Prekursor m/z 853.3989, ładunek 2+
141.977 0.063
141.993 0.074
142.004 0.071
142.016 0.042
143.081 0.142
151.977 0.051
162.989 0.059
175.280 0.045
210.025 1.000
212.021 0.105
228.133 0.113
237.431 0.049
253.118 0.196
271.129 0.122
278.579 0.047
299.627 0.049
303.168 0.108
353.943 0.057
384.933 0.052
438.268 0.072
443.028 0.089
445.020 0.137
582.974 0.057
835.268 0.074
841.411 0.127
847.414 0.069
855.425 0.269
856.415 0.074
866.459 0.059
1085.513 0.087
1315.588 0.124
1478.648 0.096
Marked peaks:
* 855.425 = y6
* 1085.513 = y8 +TE
* 1315.588 = y10 +TE
* 1478.648 = y11 +Y
* 228.133 = b2 +VQ
Sequence: VQYTETEPYHNYR[Label:13C(6)]
Estimated confidence: 0.75
Other candidates: another sequence or form (0.25)
Observed mass: 1704.783 Da

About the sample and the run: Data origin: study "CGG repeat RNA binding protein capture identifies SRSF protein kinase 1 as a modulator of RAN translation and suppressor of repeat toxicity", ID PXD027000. The specimen is from Homo sapiens. The sample: strain: HEK293T; material: cells; extract: FLAG pull-down of PP7-tagged RNA. Digestion enzyme: trypsin. These are HCD spectra acquired on Orbitrap Fusion.